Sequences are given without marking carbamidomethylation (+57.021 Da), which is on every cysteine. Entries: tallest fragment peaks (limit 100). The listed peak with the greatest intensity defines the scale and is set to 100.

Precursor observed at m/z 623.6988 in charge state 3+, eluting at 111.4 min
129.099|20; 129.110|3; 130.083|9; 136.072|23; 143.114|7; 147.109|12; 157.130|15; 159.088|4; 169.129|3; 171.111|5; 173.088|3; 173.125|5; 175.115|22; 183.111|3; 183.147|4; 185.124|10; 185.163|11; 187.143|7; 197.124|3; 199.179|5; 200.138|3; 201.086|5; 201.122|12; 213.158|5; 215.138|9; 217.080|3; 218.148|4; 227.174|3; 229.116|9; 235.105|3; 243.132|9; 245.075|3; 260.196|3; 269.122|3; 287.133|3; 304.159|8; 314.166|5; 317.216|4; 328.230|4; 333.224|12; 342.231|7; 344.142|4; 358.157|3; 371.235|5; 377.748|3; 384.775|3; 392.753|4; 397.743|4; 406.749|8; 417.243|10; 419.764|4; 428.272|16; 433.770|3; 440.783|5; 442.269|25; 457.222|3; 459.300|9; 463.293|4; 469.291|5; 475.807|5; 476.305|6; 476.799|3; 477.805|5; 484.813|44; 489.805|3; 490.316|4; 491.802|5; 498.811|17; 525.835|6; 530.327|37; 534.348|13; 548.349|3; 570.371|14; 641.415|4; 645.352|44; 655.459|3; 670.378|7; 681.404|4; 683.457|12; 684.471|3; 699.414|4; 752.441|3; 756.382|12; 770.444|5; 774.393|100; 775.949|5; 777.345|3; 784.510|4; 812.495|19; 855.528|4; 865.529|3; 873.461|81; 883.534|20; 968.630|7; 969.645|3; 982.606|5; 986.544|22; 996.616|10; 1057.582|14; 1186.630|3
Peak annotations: 175.115 is y1, 185.163 is LV-CO internal, 187.143 is a2, 197.124 is b2-H2O, 199.179 is LI-CO internal, 200.138 is AK internal, 201.086 is EA internal, 201.122 is VE-CO internal, 213.158 is LV internal, 215.138 is b2, 217.080 is ED-CO internal, 227.174 is LI internal, 229.116 is VE internal, 243.132 is LE internal, 245.075 is ED internal, 287.133 is y2-NH3, 304.159 is y2, 333.224 is b6-H2O++, 342.231 is b6++, 344.142 is VED internal, 358.157 is EDL internal, 371.235 is b3, 397.743 is b7-H2O++, 406.749 is b7++, 417.243 is y3, 442.269 is b4, 489.805 is b9-H2O++, 498.811 is b9++, 530.327 is y4, 548.349 is b10++, 570.371 is b5, 645.352 is y5, 655.459 is a6, 670.378 is b12++, 683.457 is b6, 756.382 is y6-H2O, 774.393 is y6, 812.495 is b7, 865.529 is b8-H2O, 873.461 is y7, 883.534 is b8, 986.544 is y8, 996.616 is b9, 1057.582 is y9, 1186.630 is y10
Top hit: ITRAKLEALVEDLIER
Confidence: firm
Modifications: none
Chemical formula: C82H145N23O26
Precursor error: +0.8 ppm
Bonds covered: 14 of 15
Residues the ladder does not order: I1-T2

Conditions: The enzyme used for digestion was trypsin. How were the spectra acquired? On Q Exactive Plus, using HCD.